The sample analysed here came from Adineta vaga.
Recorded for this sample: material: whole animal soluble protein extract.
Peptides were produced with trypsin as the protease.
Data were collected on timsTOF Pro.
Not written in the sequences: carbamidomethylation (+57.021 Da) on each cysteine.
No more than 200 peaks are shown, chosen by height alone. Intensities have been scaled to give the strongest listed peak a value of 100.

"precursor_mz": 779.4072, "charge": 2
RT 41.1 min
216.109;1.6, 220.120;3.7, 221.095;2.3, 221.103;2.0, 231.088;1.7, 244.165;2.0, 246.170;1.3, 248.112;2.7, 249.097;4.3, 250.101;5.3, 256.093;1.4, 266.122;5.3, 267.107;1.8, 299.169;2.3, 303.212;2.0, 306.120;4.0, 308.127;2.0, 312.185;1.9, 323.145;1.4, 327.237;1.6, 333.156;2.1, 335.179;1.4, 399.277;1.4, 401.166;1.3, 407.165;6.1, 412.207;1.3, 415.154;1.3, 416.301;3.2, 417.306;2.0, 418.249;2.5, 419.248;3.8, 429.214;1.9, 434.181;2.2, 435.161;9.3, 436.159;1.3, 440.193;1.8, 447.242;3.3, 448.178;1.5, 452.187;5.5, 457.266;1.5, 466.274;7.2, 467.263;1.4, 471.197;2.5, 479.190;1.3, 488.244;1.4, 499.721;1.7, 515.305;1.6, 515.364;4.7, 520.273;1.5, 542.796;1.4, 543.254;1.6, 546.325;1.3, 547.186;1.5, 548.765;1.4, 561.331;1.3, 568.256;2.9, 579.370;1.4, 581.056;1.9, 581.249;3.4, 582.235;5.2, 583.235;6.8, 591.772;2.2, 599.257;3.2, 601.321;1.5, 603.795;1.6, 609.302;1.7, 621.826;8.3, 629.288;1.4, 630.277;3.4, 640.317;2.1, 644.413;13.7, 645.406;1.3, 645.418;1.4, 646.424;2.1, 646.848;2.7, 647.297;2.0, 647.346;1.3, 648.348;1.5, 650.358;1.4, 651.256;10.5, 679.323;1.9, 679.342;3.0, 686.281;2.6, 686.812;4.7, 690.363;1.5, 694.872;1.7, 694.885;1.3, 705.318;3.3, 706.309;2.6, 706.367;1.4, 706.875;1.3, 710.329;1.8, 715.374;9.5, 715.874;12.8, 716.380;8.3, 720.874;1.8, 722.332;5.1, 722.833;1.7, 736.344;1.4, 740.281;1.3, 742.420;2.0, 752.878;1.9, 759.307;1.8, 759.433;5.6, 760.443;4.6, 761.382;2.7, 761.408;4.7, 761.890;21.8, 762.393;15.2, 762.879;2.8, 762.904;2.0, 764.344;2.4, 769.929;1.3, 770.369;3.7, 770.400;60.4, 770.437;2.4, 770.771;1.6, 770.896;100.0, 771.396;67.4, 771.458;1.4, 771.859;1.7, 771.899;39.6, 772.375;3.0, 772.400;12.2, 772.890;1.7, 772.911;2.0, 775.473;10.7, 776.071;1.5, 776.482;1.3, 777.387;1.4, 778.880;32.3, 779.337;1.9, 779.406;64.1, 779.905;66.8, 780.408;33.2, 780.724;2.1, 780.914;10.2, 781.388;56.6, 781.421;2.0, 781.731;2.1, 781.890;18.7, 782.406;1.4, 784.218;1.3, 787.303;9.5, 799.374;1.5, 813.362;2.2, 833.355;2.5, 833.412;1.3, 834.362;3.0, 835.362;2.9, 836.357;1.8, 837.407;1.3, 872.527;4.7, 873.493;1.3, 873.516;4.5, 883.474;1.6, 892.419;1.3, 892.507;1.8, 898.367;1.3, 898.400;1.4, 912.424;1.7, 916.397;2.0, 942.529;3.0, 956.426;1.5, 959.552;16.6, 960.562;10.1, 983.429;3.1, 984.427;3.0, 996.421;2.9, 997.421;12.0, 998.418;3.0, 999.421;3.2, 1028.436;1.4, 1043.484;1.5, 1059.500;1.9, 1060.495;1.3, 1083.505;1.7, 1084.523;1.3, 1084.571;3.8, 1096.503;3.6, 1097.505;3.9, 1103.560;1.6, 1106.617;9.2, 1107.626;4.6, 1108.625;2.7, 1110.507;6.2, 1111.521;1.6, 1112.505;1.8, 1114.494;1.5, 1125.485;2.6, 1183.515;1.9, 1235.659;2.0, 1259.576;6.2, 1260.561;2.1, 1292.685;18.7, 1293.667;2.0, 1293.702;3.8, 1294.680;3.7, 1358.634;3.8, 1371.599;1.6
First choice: QHGEFSIDEVIKR (0.99)
Chemical formula: C68H108N20O22
Error: +3.3 ppm
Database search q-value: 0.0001
Observed mass: 1556.800 Da
Annotated peaks: y2 303.212; y3 416.301; y4 515.364; y5 644.413; y6 759.433; y7 872.527; y8 959.552; y9 1106.617; y10 1235.659; y11 1292.685; y11++ 646.848; y12++ 715.374; b2 266.122; b3 323.145; b4 452.187; b5 599.257; b6 686.281; b7 799.374; y3-NH3 399.277; y6-NH3 742.420; y8-NH3 942.529; y12-H2O++ 706.367; b2-H2O 248.112; b2-NH3 249.097; b3-NH3 306.120; b4-H2O 434.181; b4-NH3 435.161; b5-H2O 581.249; b5-NH3 582.235; b10-NH3 1125.485; parent-H2O++ 770.400; parent-NH3++ 770.896; parent++ 779.406; int. HGEF 471.197; y5 13C 645.418; y11++ 13C 647.346; y12++ 13C 715.874; y12++ 13C2 716.380; y6 13C 760.443; parent-NH3++ 13C 771.396; parent-NH3++ 13C2 771.899; parent-NH3++ 13C3 772.400; parent++ 13C 779.905; parent++ 13C2 780.408; parent++ 13C3 780.914; y8 13C 960.562; y9 13C 1107.626; y9 13C2 1108.625